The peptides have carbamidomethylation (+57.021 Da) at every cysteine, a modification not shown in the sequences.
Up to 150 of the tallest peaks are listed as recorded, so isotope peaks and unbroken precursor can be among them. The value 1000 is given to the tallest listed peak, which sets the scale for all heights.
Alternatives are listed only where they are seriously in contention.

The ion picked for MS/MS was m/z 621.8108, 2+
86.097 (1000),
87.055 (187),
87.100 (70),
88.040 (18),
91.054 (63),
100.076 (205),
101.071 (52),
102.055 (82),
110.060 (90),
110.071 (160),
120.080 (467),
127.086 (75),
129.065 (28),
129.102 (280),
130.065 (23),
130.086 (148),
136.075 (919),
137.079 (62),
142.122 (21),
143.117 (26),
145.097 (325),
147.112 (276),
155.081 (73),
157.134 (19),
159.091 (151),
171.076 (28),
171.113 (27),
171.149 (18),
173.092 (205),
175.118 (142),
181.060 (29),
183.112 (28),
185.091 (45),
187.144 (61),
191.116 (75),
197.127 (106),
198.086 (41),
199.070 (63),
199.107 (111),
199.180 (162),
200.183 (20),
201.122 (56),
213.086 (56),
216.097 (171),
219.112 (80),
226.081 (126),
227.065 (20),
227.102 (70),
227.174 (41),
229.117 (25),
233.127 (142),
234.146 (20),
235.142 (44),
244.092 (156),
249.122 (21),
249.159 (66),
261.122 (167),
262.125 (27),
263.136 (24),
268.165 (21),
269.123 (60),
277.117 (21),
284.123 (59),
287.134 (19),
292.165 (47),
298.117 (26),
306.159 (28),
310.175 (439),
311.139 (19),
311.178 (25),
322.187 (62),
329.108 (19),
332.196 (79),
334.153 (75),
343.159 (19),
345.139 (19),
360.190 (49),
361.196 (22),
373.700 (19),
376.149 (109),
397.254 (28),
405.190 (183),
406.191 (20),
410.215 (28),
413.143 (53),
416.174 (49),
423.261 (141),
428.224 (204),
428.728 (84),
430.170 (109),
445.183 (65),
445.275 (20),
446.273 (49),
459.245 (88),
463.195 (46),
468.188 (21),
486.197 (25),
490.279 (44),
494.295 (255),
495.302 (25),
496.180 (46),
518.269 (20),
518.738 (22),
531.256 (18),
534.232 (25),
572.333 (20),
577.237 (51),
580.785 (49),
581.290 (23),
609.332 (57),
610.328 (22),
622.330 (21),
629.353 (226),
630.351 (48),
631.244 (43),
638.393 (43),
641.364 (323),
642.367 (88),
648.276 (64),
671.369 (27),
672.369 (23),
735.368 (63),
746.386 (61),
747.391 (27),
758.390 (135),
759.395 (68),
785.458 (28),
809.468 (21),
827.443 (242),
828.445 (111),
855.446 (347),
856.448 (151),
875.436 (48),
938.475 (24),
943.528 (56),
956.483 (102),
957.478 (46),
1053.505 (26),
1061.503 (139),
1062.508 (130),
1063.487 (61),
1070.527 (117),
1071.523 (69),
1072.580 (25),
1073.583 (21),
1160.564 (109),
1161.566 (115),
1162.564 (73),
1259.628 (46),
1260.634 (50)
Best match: ATNEWFAIYK (prob. 0.99)
Chemical formula: C60H83N13O16; Calculated monoisotopic mass: 1241.6081 Da; Bond coverage: 8 of 9; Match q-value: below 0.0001; Species: Mytilus edulis; Order not fixed by the main ion series: A1-T2
Fragment ions: imm L/I 86.097 | imm Y 136.075 | imm F 120.080 | y2 310.175 | a2 145.097 | y5 641.364 | y1-H2O 129.102 | y1 147.112 | y4 494.295 | y6 827.443 | b2 173.092 | imm N 87.055 | WFA internal 405.190 | TN internal 216.097 | NE internal 244.092 | imm W 159.091 | y1-NH3 130.086 | y3 423.261 | NE-H2O internal 226.081 | y8 1070.527 | y6 M+1 828.445 | NEW internal 430.170 | y7 956.483 | y5 M+1 642.367 | imm E 102.055 | FA internal 219.112 | FAI internal 332.196 | FA-CO internal 191.116 | WF internal 334.153 | b2-H2O 155.081 | imm L/I M+1 87.100 | y8 M+1 1071.523 | EWF-H2O internal 445.183 | imm Y M+1 137.079 | b3-H2O 269.123 | NEWF internal 577.237 | b4 416.174 | y2-H2O 292.165 | y7 M+1 957.478 | EWF internal 463.195 | TN-H2O internal 198.086 | WF-CO internal 306.159 | y8-NH3 1053.505 | EWFA internal 534.232 | y4 M+1 495.302 | y2 M+1 311.178 | y7-H2O 938.475 | WFA internal M+1 406.191 | TNE internal 345.139 | b3 287.134
Looks chimeric with: ILDPYVVGEEHYTVAR (3+, m/z 620.99): y1 175.118 | b2 227.174 | y4 446.273 | y5 609.332 | y7 875.436 | y9 1061.503 | y10 1160.564 | y11 1259.628

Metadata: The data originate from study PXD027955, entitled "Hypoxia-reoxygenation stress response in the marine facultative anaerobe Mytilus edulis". The sample was sourced from Mytilus edulis. The sample: material: digestive gland mitochondria; extract: phosphoprotein enrichment; treatment: normoxic control. Cleaved with trypsin. Recorded on Q Exactive.